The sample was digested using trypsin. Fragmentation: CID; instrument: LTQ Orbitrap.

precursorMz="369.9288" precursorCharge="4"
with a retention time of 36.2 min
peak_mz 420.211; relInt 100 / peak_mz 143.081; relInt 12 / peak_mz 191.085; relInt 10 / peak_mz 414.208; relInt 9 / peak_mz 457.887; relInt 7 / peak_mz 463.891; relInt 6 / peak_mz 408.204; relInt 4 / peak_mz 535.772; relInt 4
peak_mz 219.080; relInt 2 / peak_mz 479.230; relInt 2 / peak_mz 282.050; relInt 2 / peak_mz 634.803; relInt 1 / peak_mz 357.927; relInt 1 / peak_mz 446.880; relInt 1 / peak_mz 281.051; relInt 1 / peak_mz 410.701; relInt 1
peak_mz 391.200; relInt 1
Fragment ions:
mz,ion
420.211,y11(3+)
191.085,a2
463.891,y12(3+)
535.772,y9(2+)
219.080,b2
479.230,y8(2+)
410.701,y7(2+)
391.200,y10(3+)
Best match: SMSTIHYNSHATK (99%)
Calculated mass: 1475.6827 Da; Mass error: +2.3 ppm; Matched intensity: 77%; Neutral mass: 1475.686 Da